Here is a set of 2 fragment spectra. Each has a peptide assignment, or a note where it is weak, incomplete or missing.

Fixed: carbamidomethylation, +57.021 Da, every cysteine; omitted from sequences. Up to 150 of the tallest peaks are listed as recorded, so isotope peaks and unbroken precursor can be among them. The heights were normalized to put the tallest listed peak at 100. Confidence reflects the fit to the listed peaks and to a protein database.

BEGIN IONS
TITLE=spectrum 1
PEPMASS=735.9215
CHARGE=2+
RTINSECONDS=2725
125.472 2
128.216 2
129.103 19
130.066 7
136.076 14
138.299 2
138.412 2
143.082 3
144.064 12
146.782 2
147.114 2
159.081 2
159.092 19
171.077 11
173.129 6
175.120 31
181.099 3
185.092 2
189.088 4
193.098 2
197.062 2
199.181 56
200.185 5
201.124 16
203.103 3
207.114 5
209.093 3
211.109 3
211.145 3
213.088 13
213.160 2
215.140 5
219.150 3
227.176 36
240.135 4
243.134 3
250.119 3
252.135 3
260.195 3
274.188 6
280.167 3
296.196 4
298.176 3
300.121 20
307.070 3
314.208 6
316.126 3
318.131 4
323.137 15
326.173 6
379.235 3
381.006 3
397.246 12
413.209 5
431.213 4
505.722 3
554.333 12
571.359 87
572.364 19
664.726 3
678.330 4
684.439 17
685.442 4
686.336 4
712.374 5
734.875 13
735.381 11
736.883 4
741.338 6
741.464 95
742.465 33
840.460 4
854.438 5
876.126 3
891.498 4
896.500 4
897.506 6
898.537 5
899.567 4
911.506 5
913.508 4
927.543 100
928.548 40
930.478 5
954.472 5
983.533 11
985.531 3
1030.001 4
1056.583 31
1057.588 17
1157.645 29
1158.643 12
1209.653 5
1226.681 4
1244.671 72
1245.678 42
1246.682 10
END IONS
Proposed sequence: LLSTEWGLPSLVR
Est. probability: 99%
Precursor mass error: +2.9 ppm
Explained intensity: 75%
Ion assignments: Imm-W at 159.092, internal ST-18 at 171.077, internal LS-28 at 173.129, y1 at 175.120, internal PS at 185.092, internal ST at 189.088, a2 at 199.181, a2 isotope at 200.185, internal LS at 201.124, internal LP at 211.145, internal LV at 213.160, b2 at 227.176, y2 at 274.188, internal LPS-18 at 280.167, b3-18 at 296.196, internal LPS at 298.176, internal STE-18 at 300.121, b3 at 314.208, internal STE at 318.131, b4-18 at 397.246, internal LSTE at 431.213, y5-17 at 554.333, y5 at 571.359, y5 isotope at 572.364, y6 at 684.439, y6 isotope at 685.442, b6-18 at 712.374, y7 at 741.464, y7 isotope at 742.465, y8 at 927.543, y8 isotope at 928.548, y9 at 1056.583, y9 isotope at 1057.588, y10 at 1157.645, y10 isotope at 1158.643, y11 at 1244.671, y11 isotope at 1245.678, y11 2nd isotope at 1246.682

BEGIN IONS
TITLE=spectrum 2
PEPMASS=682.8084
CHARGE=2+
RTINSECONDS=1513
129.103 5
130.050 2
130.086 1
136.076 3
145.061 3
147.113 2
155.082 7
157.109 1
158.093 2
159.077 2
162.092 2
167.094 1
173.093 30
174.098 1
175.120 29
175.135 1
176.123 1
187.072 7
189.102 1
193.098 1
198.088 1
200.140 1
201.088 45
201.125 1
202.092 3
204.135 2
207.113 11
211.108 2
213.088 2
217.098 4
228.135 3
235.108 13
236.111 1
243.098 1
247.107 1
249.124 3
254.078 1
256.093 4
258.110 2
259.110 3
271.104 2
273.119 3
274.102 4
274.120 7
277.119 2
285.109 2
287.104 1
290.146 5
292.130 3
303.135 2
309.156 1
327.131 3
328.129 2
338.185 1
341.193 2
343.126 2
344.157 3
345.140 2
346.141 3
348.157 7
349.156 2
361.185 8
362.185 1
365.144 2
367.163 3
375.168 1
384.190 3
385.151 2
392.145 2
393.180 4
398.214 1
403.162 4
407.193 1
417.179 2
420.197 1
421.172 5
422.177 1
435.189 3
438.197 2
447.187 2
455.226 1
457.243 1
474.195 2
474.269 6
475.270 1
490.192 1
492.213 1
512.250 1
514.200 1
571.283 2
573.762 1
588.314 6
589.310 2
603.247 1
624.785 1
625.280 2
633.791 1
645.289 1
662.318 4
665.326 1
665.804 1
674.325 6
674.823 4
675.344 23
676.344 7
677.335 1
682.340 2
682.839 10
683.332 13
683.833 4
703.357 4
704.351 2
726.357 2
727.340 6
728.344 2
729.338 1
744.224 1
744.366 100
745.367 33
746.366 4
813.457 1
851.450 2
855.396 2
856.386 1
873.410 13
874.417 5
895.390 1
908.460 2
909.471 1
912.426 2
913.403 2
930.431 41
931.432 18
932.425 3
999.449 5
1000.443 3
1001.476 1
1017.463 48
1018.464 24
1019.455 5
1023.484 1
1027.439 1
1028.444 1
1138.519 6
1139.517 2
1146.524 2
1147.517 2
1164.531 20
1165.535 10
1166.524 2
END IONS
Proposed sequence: none found

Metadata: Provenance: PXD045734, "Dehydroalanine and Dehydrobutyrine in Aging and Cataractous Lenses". Origin (species): Homo sapiens. Digestion: trypsin. Precursors were fragmented using HCD; instrument: Q Exactive.